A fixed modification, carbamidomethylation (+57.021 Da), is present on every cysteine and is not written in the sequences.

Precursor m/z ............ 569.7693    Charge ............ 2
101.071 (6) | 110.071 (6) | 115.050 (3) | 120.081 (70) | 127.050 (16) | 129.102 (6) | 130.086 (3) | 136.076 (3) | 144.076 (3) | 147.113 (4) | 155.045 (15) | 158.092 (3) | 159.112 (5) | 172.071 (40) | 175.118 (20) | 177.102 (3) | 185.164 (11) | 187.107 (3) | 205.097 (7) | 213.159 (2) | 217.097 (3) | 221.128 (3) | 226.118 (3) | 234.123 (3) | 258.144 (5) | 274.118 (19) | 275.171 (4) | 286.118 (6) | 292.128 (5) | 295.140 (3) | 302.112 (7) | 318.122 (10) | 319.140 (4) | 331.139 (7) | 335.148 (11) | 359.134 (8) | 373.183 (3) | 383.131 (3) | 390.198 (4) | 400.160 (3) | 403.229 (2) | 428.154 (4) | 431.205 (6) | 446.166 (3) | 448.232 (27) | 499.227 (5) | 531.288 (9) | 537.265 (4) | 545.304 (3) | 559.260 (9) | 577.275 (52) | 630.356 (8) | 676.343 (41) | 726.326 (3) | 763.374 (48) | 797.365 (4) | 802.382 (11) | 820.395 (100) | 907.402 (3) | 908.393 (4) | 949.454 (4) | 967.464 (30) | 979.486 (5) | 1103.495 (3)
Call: GNFGSVELCR, probability 99%
Modifications: only the fixed ones | Matched intensity: 78% | Cleavages seen: 8 of 9 | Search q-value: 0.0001 | Protein: Tyrosine-protein kinase JAK3 (JAK3, P52333) | Position in protein: 831-840 | Stretches of unproven order: G1-N2
Annotation:
mz,ion
120.081,imm. F
144.076,a2
155.045,b2-NH3
158.092,y1-NH3
159.112,int SV-CO
172.071,b2
175.118,y1
177.102,int FG-CO
187.107,int SV
205.097,int FG
274.118,int FGS-H2O
292.128,int FGS
302.112,b3-NH3
318.122,y2-NH3
319.140,b3
335.148,y2
359.134,b4-NH3
373.183,y6-H2O^2
431.205,y3-NH3
446.166,b5-NH3
448.232,y3
559.260,y4-H2O
577.275,y4
676.343,y5
763.374,y6
802.382,y7-H2O
820.395,y7
949.454,y8-H2O
967.464,y8

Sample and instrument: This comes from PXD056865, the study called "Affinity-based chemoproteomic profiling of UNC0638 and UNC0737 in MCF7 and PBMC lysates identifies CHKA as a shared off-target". The sample was sourced from Homo sapiens. Conditions of this sample: strain: peripheral blood mononuclear cells; material: whole cell lysate; extract: affinity pull-down on immobilised UNC0965 (biotinylated UNC0638). For digestion, trypsin was used. What were the spectra measured on? Q Exactive. Charge deconvolution was applied to those fragments whose charge was readable.